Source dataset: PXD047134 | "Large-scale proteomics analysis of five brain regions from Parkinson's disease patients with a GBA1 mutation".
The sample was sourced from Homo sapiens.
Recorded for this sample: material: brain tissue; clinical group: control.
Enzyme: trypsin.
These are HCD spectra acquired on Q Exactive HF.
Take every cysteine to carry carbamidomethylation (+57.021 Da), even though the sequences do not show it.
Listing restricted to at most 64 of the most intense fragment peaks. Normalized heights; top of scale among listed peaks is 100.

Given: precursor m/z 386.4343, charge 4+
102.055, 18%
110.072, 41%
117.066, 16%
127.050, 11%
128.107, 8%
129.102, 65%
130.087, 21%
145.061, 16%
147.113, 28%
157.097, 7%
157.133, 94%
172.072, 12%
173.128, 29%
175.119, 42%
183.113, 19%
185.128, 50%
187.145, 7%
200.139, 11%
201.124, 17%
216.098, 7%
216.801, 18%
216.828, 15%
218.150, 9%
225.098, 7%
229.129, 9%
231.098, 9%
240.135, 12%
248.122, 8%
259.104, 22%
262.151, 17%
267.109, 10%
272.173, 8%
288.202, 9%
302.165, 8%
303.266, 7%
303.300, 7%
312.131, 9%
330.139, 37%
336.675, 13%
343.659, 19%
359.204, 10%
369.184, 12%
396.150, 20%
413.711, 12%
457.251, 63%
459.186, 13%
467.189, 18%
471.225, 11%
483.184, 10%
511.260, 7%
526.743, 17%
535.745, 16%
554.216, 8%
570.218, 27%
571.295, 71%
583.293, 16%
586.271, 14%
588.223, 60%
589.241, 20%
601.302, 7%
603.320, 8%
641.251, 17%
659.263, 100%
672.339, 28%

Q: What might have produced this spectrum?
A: SGNLTEDDKHNNAK, probability 99%

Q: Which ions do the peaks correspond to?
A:
129.102	y1-H2O
110.072	H immonium
147.113	y1
259.104	b3
130.087	y1-NH3
102.055	E immonium
201.124	y2-NH3
526.743	y9-H2O++
145.061	b2
535.745	y9++
117.066	a2
583.293	y5
586.271	y10++
413.711	y7++
127.050	b2-H2O
471.225	y8++
200.139	y2-H2O
218.150	y2
Further peaks fit a co-eluting peptide: LAEEHSS/2 at m/z 386.68, with b2 185.128, y3 330.139, y4 459.186, y5 588.223, y6 659.263